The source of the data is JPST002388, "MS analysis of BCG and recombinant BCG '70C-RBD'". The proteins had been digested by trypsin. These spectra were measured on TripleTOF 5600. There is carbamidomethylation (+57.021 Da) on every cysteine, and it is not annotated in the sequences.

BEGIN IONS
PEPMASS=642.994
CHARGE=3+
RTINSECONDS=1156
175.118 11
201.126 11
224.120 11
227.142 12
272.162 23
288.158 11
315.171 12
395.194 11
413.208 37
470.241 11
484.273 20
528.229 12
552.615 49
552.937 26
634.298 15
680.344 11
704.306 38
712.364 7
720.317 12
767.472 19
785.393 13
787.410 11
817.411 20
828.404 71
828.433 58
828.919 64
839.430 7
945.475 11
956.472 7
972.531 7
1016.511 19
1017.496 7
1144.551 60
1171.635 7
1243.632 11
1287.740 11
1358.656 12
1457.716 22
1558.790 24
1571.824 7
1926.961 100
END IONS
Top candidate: TGIPTVDVGAAQLAM[+31.9898]HSAR
Confidence in the match: strong
Modified residues: dioxidation on M15
Matched intensity: 65%
Bonds covered: 11 of 18
Measured neutral mass: 1925.960 Da
Order not shown by the fragments: T1-I3, T5-V6, G9-A10, A14-M15, H16-A18
Assigned peaks: y1 = 175.118, b3 = 272.162, y3-H2O = 315.171, int. PTVD = 413.208, y4 = 470.241, y16+++ = 552.615, y6 = 704.306, y7 = 817.411, y16++ = 828.404, y16++ M+1 = 828.919, y8 = 945.475, y9 = 1016.511, y11 = 1144.551, y12 = 1243.632, y13 = 1358.656, b15 = 1457.716, y15 = 1558.790, parent = 1926.961